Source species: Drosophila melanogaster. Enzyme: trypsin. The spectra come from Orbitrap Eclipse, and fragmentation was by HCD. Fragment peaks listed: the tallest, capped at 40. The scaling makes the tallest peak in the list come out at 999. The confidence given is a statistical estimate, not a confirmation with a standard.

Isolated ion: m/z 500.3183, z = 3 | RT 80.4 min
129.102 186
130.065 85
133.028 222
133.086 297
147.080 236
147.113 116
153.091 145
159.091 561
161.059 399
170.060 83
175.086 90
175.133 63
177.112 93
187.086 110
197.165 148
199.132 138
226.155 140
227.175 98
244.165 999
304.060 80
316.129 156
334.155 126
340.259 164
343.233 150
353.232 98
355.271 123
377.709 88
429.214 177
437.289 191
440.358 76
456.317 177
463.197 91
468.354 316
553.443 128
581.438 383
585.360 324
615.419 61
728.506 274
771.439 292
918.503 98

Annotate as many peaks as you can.
147.11 is y1 +K, 244.17 is y2 +P, 343.23 is y3 +V, 456.32 is y4 +I, 585.36 is y5 +E, 771.44 is y6 +W, 918.50 is y7 +F, 355.27 is b3 +KLL, 468.35 is b4 +L, 581.44 is b5 +I, 728.51 is b6 +F, 129.10 is y1-H2O, 226.16 is y2-H2O, 377.71 is y6-NH3^2, 440.36 is a4, 553.44 is a5, 227.18 is int LL, 316.13 is int WE, 334.16 is int FW, 340.26 is int LLL, 429.21 is int WEI, 463.20 is int FWE, 159.09 is Imm-W

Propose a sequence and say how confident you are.
KLLLIFWEIVPK, 0.99